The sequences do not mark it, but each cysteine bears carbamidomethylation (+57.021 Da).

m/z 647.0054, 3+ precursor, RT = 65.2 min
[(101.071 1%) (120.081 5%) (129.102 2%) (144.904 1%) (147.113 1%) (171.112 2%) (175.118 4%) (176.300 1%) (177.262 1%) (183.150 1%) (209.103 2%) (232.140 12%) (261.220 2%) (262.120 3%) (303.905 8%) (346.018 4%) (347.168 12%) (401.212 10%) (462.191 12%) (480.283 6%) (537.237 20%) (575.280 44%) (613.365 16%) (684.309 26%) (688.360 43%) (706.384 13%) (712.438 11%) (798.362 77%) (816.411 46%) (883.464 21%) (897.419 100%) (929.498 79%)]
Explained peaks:
mz,ion
175.12,y1
232.14,y2
347.17,y3
462.19,y4
575.28,y5
688.36,y6
816.41,y7
929.50,y8
209.10,b2
537.24,b5
684.31,b6
798.36,b7
897.42,b8
262.12,int FN
101.07,imm(Q)
120.08,imm(F)
Top candidate: AHNDVFNVLLQILDDGR
Certainty: firm
Modified residues: none
Formula: C85H135N25O27
Theoretical neutral mass: 1937.9959 Da
Mass error: -0.8 ppm
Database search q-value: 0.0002
Stretches of unproven order: A1-H2, N3-V5

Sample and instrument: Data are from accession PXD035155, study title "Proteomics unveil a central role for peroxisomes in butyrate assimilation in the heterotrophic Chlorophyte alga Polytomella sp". Biological source: Polytomella sp. SAG 198.80. Recorded for this sample: strain: SAG 198.80; material: cells; medium: HAP medium with acetate (1 gC/L); time: exponential growth phase. The protein sample was treated with trypsin for digestion. Recorded on Q Exactive HF.